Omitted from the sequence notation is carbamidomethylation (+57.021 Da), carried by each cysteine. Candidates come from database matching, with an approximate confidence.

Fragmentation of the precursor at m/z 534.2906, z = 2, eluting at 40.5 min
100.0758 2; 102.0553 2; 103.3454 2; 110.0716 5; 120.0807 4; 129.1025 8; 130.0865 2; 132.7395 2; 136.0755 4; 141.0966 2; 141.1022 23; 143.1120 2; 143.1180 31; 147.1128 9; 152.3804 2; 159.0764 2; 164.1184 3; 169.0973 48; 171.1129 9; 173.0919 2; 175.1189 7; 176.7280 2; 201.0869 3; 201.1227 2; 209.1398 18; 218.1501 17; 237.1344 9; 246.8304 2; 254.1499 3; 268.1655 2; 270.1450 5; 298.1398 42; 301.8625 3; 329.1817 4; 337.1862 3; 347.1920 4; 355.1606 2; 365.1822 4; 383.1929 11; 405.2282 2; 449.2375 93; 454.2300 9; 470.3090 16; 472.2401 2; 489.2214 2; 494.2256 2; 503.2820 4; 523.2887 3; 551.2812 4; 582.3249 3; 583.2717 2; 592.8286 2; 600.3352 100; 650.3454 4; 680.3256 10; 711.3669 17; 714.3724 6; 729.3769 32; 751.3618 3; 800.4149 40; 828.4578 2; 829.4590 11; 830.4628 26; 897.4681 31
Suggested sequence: GIPAEPGVEAK (confidence 0.99)
Monoisotopic mass: 1066.5659 Da | Precursor error: +0.7 ppm | Cleavages seen: 8 of 10 | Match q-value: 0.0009 | Order not shown by the fragments: G1-I2, G7-V8
Annotation: 147.1128 y1 | 218.1501 y2 | 347.1920 y3 | 503.2820 y5 | 600.3352 y6 | 729.3769 y7 | 800.4149 y8 | 897.4681 y9 | 449.2375 y9++ | 171.1129 b2 | 268.1655 b3 | 129.1025 y1-H2O | 130.0865 y1-NH3 | 201.1227 y2-NH3 | 329.1817 y3-H2O | 582.3249 y6-H2O | 711.3669 y7-H2O | 143.1180 a2 | 141.1022 PA-CO internal | 169.0973 PA internal | 173.0919 AE-CO internal | 201.0869 AE internal | 254.1499 PGV internal | 298.1398 PAE internal | 355.1606 AEPG internal | 383.1929 EPGV internal | 454.2300 PGVEA internal | 551.2812 PAEPGV internal | 102.0553 imm(E)

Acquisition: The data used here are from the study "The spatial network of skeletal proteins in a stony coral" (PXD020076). The analysed material came from Stylophora pistillata. The sample: material: skeleton (cleaned skeletal powder); treatment: BS3 cross-linking; extract: EDTA-soluble skeletal organic matrix. Proteins were proteolysed with trypsin. The instrument was Q Exactive HF.